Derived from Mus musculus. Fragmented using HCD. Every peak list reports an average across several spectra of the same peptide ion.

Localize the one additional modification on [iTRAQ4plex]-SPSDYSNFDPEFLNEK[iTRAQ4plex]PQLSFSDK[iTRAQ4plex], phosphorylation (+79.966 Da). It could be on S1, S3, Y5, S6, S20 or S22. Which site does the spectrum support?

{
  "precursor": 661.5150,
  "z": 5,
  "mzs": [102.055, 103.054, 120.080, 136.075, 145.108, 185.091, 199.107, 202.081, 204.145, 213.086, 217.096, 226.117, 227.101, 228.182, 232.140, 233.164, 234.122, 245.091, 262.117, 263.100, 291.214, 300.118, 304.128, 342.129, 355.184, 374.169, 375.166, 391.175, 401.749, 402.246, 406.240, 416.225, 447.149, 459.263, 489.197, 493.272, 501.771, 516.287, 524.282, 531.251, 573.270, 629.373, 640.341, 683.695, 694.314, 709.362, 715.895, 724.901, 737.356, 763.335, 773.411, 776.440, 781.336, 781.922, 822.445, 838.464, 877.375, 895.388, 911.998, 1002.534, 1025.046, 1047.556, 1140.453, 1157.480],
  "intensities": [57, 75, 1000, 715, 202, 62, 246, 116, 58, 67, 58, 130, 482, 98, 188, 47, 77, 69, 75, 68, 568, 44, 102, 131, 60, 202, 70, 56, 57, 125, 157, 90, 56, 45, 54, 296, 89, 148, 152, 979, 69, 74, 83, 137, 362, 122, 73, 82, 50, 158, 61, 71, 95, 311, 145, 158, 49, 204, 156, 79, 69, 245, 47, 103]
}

Site = S20; peptide = [iTRAQ4plex]-SPSDYSNFDPEFLNEK[iTRAQ4plex]PQLS[Phospho]FSDK[iTRAQ4plex]. y3 at 493.272 and y4 at 640.341: consistent with S20, not with S22. For y8 2+ at 573.270, b7 at 895.388 and b9 at 1157.480, S20 gives a match and placement on S6 gives none. There is a fit between b5 at 694.314, b7 at 895.388 and b9 at 1157.480 and S20, and none between b5 at 694.314, b7 at 895.388 and b9 at 1157.480 and Y5.

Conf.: almost certain, 99%
Ions assigned: 291.214 = y1 +K[iTRAQ4plex] | 406.240 = y2 +D | 493.272 = y3 +S | 640.341 = y4 +F | 573.270 = y8 2+ | 709.362 = y9 2+ +K[iTRAQ4plex] | 232.140 = b1 +[iTRAQ4plex]-S | 416.225 = b3 +PS | 531.251 = b4 +D | 694.314 = b5 +Y | 895.388 = b7 +SN | 1157.480 = b9 +FD | 355.184 = y5-H3PO4 2+ | 822.445 = y6-H3PO4 | 1047.556 = y8-H3PO4 | 524.282 = y8-H3PO4 2+ | 724.901 = y10-H3PO4 2+ | 781.922 = y11-H3PO4 2+ | 838.464 = y12-H3PO4 2+ | 911.998 = y13-H3PO4 2+ | 1025.046 = y15-H3PO4 2+ | 763.335 = b6-H2O | 877.375 = b7-H2O | 1140.453 = b9-NH3 | 204.145 = a1 | 185.091 = PS internal | 199.107 = PE-CO internal | 202.081 = SN internal | 213.086 = DP internal | 226.117 = PQ internal | 227.101 = PE internal | 234.122 = NF-CO internal | 262.117 = NF internal | 263.100 = FD internal | 300.118 = PSD internal | 342.129 = DPE internal | 374.169 = PEF internal | 402.246 = EK[iTRAQ4plex] internal | 489.197 = FDPE internal | 516.287 = NEK[iTRAQ4plex] internal | 629.373 = LNEK[iTRAQ4plex] internal | 102.055 = immonium E | 120.080 = immonium F | 136.075 = immonium Y | 145.108 = tag ion | 375.166 = PEF internal isotope